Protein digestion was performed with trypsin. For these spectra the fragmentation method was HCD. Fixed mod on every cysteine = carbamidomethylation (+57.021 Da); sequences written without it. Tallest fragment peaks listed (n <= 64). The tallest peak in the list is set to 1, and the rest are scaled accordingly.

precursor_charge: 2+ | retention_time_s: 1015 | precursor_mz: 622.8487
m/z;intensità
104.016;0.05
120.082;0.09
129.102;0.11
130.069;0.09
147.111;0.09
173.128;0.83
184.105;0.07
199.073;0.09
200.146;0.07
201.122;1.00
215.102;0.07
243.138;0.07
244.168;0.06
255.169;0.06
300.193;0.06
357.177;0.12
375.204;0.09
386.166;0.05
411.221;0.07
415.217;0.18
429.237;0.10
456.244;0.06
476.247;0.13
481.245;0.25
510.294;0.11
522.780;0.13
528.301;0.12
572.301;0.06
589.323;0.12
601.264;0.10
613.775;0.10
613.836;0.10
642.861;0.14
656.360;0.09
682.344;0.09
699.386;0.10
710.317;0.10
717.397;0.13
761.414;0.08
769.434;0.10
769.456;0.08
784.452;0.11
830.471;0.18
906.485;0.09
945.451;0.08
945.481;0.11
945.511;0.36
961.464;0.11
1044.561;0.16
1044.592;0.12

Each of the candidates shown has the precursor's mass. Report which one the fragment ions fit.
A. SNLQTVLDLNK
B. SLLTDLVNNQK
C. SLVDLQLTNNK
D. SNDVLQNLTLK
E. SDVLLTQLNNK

(C)
The b and y ions that match come to 1 for A, 4 for B, 15 for C, 1 for D and 6 for E.

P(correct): 99%
Labelled peaks: 129.102 is y1-H2O | 147.111 is y1 | 173.128 is a2 | 201.122 is b2 | 215.102 is int. VD | 300.193 is b3 | 357.177 is int. DLQ | 375.204 is y3 | 415.217 is b4 | 456.244 is int. VDLQ | 476.247 is y4 | 510.294 is b5-H2O | 522.780 is y9^2 | 528.301 is b5 | 572.301 is y5-NH3 | 589.323 is y5 | 613.836 is precursor-H2O^2 | 656.360 is b6 | 699.386 is y6-H2O | 717.397 is y6 | 769.456 is b7 | 830.471 is y7 | 945.511 is y8 | 1044.561 is y9